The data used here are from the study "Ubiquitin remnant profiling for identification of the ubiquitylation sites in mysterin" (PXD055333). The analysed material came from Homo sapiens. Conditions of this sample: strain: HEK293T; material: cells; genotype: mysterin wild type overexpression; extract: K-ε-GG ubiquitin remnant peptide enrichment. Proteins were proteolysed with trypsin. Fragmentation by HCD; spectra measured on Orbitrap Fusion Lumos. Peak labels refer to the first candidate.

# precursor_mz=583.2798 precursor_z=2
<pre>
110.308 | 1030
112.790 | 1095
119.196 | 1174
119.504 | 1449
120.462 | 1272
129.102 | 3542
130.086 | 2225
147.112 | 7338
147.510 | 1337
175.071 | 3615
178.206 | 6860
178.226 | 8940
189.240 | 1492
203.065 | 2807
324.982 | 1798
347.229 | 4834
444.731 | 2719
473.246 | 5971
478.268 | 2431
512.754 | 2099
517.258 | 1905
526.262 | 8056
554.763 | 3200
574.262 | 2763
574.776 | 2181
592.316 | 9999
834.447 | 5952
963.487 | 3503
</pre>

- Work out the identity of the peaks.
  147.112	y1
347.229	y3
478.268	y4
592.316	y5
834.447	y6
963.487	y7
203.065	b2
129.102	y1-H2O
130.086	y1-NH3
473.246	y7-H2O++
517.258	y8-NH3++
175.071	a2

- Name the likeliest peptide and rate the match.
    DSEK(gg)NMSIK (high)

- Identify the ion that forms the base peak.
  m/z 592.316 is y5: the last 5 residues (NMSIK), charge 1+.

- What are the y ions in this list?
  y1, y3, y4, y5, y6 and y7.

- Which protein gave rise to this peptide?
  26S proteasome regulatory subunit 8 (PSMC5, P62195), residues 394 to 402.

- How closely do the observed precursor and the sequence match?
  Against the calculated m/z of 583.2795, the error is +0.5 ppm.